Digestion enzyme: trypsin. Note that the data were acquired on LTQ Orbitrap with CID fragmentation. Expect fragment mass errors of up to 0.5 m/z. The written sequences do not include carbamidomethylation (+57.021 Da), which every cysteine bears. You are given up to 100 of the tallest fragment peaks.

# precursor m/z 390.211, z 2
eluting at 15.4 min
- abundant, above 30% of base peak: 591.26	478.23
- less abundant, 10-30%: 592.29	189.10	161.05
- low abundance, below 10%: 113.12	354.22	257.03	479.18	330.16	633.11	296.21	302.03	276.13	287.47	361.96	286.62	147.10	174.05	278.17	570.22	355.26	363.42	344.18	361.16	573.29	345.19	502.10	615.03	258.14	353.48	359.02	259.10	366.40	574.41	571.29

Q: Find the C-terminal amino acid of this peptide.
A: Lysine, symbol K.

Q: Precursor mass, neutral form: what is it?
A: 778.407 Da, i.e. (m/z − 1.00728) × 2.

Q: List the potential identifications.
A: GMISLMK
ID confidence: 0.98
Alternative assignments: -

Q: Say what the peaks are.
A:
147.10 y1+
161.05 a2+
189.10 b2+
278.17 y2+
296.21 y5++
302.03 b3+
361.96 y6++
478.23 y4+
479.18 y4+ iso1
591.26 y5+
592.29 y5+ iso1
633.11 b6+

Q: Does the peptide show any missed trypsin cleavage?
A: No, none.